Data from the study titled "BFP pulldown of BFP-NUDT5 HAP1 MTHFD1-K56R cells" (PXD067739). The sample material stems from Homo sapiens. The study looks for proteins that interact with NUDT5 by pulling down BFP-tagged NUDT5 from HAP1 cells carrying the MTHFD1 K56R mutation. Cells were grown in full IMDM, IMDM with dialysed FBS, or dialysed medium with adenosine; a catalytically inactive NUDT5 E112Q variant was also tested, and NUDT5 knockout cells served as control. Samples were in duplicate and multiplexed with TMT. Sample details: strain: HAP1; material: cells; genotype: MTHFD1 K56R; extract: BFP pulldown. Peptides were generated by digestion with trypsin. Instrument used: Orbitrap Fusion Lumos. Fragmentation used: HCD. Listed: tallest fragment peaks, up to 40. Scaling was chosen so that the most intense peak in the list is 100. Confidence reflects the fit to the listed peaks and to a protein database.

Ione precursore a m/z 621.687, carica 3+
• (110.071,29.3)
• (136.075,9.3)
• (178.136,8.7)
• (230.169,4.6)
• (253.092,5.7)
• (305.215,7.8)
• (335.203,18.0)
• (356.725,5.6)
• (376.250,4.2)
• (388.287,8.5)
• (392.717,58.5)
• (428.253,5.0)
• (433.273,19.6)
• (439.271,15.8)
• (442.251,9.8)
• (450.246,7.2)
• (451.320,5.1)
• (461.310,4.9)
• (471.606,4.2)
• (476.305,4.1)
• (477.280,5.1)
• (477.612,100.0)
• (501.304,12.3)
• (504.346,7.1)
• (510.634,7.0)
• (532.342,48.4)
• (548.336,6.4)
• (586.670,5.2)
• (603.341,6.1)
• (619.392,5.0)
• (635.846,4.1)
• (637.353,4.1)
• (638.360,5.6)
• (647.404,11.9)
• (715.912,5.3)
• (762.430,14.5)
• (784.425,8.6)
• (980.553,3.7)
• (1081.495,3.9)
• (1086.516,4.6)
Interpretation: (tmtpro)-GAVHDVK(tmtpro)DVLDS - high
Modifications: a TMTpro tag on the N-terminus and a TMTpro tag on K7
Molecular formula: C69[13C]14H137N17[15N]4O26
Monoisotopic mass: 1862.0395 Da
Cleavages seen: 6 of 11
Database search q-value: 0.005
Source protein: Dermcidin (DCD, P81605)
Precursor neutral mass: 1862.039 Da
Termini: one end was not made by the enzyme
Order taken from the database: G1-A2, K7-D8, V9-S12
Fragment matches: immonium H 110.071; int HD 253.092; intact tag 305.215; b4^2 335.203; b5^2 392.717; b2 433.273; b6^2 442.251; a3 504.346; b3 532.342; int K(tmtpro)D 548.336; int DVK(tmtpro) 647.404; b8^2 715.912; int DVK(tmtpro)D 762.430; b5 784.425; y6 980.553